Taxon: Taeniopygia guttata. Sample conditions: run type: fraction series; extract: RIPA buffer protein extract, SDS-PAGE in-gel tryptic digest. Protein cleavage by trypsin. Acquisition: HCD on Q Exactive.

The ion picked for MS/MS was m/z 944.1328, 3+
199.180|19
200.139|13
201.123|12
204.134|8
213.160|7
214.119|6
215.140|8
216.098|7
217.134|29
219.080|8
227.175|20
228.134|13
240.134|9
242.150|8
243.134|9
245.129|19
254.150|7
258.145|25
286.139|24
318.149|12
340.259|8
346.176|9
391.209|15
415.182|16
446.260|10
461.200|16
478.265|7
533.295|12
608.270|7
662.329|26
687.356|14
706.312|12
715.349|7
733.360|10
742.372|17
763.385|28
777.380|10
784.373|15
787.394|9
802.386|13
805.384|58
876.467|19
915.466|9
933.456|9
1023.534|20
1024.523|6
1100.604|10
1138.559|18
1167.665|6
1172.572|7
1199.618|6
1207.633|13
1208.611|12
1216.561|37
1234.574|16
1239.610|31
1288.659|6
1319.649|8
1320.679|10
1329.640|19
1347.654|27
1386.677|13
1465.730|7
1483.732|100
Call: DGIEPGHVPGSTSIPFTDFLTESGLEK
ID confidence: 99%
Other candidates: none close
Theoretical neutral mass: 2829.3709 Da; Mass error: +2.0 ppm; Matched intensity: 70%; Cleavages seen: 15 of 26; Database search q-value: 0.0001; Source protein: Potassium channel tetramerization domain containing 17 (MPST, A0A674GBG0); Protein positions: 198-224; Protein's organism: Taeniopygia guttata; Precursor neutral mass: 2829.377 Da; Residues the ladder does not order: D1-I3, P5-H7, P9-S13, G24-K27
Interpreted peaks:
- 201.12: internal SI
- 215.14: internal LT
- 217.13: internal PF-CO
- 243.13: internal IE
- 245.13: internal PF
- 254.15: internal VPG
- 258.15: a3
- 286.14: b3
- 346.18: internal PFT
- 391.21: internal PGHV
- 415.18: b4
- 446.26: y4
- 461.20: internal PFTD
- 533.30: y5
- 608.27: internal PFTDF
- 662.33: y6
- 706.31: b7
- 733.36: y13-H2O++
- 742.37: y13++
- 763.39: y7
- 787.39: b16-H2O++
- 805.38: b8
- 876.47: y8
- 1023.53: y9
- 1138.56: y10
- 1208.61: y23++
- 1216.56: b13-H2O
- 1234.57: b13
- 1239.61: y11
- 1329.64: b14-H2O
- 1347.65: b14
- 1386.68: y12
- 1465.73: y13-H2O
- 1483.73: y13